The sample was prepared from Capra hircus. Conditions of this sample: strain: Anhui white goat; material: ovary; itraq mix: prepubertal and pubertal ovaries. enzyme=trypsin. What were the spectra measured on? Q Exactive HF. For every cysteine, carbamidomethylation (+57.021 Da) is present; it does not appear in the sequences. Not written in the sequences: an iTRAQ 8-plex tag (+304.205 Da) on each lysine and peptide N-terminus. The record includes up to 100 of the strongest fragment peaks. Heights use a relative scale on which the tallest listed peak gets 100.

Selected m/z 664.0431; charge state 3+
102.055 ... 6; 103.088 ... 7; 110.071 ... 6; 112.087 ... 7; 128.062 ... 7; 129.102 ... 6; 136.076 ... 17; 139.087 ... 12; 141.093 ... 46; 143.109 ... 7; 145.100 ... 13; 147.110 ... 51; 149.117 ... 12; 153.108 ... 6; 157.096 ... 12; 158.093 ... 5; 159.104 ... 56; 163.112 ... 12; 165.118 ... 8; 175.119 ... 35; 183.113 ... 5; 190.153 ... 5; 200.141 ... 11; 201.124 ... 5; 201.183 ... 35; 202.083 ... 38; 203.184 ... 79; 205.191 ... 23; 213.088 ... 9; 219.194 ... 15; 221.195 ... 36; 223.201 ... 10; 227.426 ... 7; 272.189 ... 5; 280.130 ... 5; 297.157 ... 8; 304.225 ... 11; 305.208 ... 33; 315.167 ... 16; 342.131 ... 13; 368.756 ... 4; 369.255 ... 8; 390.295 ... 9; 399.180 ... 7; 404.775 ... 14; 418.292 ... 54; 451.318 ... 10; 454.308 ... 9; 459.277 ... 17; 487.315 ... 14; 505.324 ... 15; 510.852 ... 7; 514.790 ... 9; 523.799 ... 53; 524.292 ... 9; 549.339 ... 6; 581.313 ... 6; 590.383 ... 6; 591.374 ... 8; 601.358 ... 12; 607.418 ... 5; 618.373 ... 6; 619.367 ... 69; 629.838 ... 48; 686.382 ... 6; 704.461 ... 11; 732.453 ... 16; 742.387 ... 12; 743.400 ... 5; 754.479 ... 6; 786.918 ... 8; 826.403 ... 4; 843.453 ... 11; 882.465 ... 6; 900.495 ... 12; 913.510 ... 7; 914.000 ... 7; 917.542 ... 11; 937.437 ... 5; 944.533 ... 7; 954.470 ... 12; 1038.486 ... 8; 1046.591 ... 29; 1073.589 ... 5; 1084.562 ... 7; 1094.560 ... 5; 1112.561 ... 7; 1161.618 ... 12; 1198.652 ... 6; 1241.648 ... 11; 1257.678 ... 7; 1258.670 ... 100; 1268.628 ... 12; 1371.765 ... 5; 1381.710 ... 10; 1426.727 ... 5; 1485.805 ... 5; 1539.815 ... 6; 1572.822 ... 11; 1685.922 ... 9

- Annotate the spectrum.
  175.119 → y1
607.418 → y2
754.479 → y3
917.542 → y4
459.277 → y4^2
1046.591 → y5
523.799 → y5^2
1161.618 → y6
581.313 → y6^2
1258.670 → y7
629.838 → y7^2
1371.765 → y8
686.382 → y8^2
1485.805 → y9
743.400 → y9^2
1572.822 → y10
786.918 → y10^2
418.292 → b1
505.324 → b2
619.367 → b3
732.453 → b4
944.533 → b6
1073.589 → b7
158.093 → y1-NH3
590.383 → y2-NH3
514.790 → y5-H2O^2
1241.648 → y7-NH3
487.315 → b2-H2O
601.358 → b3-H2O
390.295 → a1
591.374 → a3
704.461 → a4
202.083 → internal SN
213.088 → internal PD
297.157 → internal SNI-H2O
315.167 → internal SNI
342.131 → internal PDE
1084.562 → internal PDEYFK
102.055 → E immonium
112.087 → R-NH3 immonium
136.076 → Y immonium

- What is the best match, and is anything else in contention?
  ISNIPDEYFKR
Match probability: 0.99

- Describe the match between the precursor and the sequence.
  Error -3.5 ppm vs. calculated m/z 664.0454.

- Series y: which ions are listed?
  y1, y2, y3, y4, y5, y6, y7, y8, y9 and y10.

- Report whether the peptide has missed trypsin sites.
  1, after K10.